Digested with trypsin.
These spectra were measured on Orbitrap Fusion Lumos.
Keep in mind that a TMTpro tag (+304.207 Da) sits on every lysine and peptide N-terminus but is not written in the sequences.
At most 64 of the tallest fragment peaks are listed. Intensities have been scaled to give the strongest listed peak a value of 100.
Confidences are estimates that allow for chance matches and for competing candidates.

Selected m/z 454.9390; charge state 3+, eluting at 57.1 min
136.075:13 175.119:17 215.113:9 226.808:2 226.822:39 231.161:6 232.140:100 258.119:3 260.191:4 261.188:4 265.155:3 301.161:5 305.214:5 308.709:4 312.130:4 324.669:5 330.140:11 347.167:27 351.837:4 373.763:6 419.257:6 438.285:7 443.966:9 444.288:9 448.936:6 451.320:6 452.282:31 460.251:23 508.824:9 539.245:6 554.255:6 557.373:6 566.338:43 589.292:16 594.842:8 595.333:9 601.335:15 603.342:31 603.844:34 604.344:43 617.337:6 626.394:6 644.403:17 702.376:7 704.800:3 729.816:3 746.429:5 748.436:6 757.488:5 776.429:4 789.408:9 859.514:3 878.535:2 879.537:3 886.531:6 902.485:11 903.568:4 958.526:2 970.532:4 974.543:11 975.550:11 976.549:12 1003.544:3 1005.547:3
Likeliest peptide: RLSLELN[Deamidated]GR (confident)
Formula: C52[13C]7H104N16[15N]2O18 | Bonds covered: 8 of 8 | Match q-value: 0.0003 | Observed mass: 1361.795 Da
Peak labels:
175.119  y1
232.140  y2
347.167  y3
460.251  y4
589.292  y5
702.376  y6
789.408  y7
902.485  y8
231.161  b1++
452.282  b5++
508.824  b6++
566.338  b7++
594.842  b8++
215.113  y2-NH3
330.140  y3-NH3
557.373  b2-NH3
644.403  b3-NH3
757.488  b4-NH3
886.531  b5-NH3
448.936  prec-H2O+++
305.214  intact tag